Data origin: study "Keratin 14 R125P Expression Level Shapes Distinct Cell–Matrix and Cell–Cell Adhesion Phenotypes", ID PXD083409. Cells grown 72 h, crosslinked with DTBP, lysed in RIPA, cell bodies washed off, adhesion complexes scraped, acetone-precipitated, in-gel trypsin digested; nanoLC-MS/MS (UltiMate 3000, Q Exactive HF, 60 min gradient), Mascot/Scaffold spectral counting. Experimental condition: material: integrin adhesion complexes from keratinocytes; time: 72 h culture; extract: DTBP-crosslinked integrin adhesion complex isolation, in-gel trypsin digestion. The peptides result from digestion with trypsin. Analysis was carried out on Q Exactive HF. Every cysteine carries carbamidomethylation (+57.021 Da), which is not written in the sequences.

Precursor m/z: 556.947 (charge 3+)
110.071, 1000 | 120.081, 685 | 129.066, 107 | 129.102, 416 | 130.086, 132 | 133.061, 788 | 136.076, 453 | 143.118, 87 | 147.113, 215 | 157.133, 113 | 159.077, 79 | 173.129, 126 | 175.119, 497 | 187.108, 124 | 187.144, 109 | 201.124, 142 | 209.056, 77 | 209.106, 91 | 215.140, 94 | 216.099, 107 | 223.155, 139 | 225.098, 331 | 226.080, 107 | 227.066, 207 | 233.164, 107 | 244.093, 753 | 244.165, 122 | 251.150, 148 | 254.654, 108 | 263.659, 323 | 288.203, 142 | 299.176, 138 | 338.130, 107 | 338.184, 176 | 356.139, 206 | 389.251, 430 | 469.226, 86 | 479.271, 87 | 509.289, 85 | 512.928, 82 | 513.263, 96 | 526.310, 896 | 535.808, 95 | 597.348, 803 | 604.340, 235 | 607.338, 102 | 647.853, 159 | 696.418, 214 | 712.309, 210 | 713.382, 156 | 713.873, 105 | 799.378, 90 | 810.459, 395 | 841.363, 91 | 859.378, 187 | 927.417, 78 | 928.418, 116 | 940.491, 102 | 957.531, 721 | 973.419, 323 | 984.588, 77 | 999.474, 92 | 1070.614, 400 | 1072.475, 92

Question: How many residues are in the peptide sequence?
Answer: It has 14 residues.

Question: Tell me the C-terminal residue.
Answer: Arginine [R].

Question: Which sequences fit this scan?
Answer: DQMSHLFNVAHTLR
Reliability: confident, 99%

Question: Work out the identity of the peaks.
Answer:
ion	m/z
y1	175.119
y2	288.203
y3	389.251
y4	526.310
y4^2	263.659
y5	597.348
y5^2	299.176
y6	696.418
y7	810.459
y8	957.531
y8^2	479.271
y9	1070.614
y9^2	535.808
y10^2	604.340
y11^2	647.853
y12^2	713.382
b2	244.093
b6	712.309
b7	859.378
b8	973.419
y4-NH3	509.289
y4-H2O^2	254.654
y8-NH3	940.491
b2-H2O	226.080
b2-NH3	227.066
b7-H2O	841.363
a2	216.099
TL-CO internal	187.144
AH internal	209.106
TL internal	215.140
HL-CO internal	223.155
SH internal	225.098
HL internal	251.150
MSH-H2O internal	338.130
SHL internal	338.184
MSH internal	356.139
MSHL internal	469.226
imm H	110.071
imm F	120.081

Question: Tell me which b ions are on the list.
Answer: b2, b6, b7 and b8.

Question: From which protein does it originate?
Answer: Multifunctional protein CAD (CAD, P27708), residues 1935 to 1948.

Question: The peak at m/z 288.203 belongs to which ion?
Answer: What appears at m/z 288.203 is y2, namely the last 2 residues (LR), charge 1+.